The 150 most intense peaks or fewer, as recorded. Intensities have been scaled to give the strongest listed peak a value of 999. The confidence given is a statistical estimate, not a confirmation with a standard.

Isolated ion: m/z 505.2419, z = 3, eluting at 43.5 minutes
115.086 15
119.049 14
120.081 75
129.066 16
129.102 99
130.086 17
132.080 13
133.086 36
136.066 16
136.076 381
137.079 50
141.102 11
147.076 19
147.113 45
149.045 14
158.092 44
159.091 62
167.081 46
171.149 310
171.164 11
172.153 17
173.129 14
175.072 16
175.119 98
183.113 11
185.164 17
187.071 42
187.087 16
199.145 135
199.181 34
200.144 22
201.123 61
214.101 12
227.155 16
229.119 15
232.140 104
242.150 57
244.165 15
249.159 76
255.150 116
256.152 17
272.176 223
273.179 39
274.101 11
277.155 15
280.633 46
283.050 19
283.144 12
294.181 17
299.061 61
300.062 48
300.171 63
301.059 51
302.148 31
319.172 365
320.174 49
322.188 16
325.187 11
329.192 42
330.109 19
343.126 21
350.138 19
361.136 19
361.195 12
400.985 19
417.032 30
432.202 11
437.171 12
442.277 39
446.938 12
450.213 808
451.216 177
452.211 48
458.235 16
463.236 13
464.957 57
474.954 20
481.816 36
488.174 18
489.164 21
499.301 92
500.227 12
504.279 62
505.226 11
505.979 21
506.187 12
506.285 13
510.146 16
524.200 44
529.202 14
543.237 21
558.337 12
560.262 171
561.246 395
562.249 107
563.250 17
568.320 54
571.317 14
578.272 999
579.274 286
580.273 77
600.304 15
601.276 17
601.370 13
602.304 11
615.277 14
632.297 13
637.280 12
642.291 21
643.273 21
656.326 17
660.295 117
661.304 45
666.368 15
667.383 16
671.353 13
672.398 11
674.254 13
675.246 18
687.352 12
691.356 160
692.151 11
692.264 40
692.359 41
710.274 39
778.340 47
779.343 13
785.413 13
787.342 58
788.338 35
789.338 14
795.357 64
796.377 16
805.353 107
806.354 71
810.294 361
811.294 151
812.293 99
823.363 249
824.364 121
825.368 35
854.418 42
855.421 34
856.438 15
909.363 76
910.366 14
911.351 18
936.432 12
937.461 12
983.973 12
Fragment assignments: [(175.119, "y1 +R"), (232.140, "y2 +G"), (319.172, "y3 +S"), (450.213, "y4 +M"), (578.272, "y5 +Q"), (691.356, "y6 +I"), (854.418, "y7 +Y"), (300.171, "b2 +WI"), (660.295, "b6"), (823.363, "b7 +Y"), (158.092, "y1-NH3"), (302.148, "y3-NH3"), (432.202, "y4-H2O"), (560.262, "y5-H2O"), (561.246, "y5-NH3"), (280.633, "y5-H2O^2"), (642.291, "b6-H2O"), (805.353, "b7-H2O"), (272.176, "a2"), (147.076, "int SS-CO"), (173.129, "int IS-CO"), (175.072, "int SS"), (183.113, "int IS-H2O"), (187.071, "int GE"), (201.123, "int IS"), (242.150, "int IQ"), (249.159, "int YI-CO"), (274.101, "int SGE"), (277.155, "int YI"), (350.138, "int GEY"), (361.136, "int SSGE"), (136.076, "imm Y"), (159.091, "imm W"), (137.079, "imm Y isotope"), (273.179, "a2 isotope"), (320.174, "y3 isotope"), (451.216, "y4 isotope"), (562.249, "y5-NH3 isotope"), (563.250, "y5-NH3 2nd isotope"), (579.274, "y5 isotope"), (580.273, "y5 2nd isotope"), (661.304, "b6 isotope"), (692.359, "y6 isotope"), (806.354, "b7-H2O isotope"), (824.364, "b7 isotope"), (825.368, "b7 2nd isotope"), (855.421, "y7 isotope")]
Possible peptides:
#1 WISSGEYIQMSGR	very strong, 99%
Modified residues: none
Elemental formula: C66H100N18O21S
Monoisotopic mass: 1512.7031 Da
Organism: Homo sapiens
Residues whose order the peaks leave open: W1-I2, S3-E6

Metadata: Species: Homo sapiens. Proteolytic enzyme: trypsin. Which fragmentation method? HCD.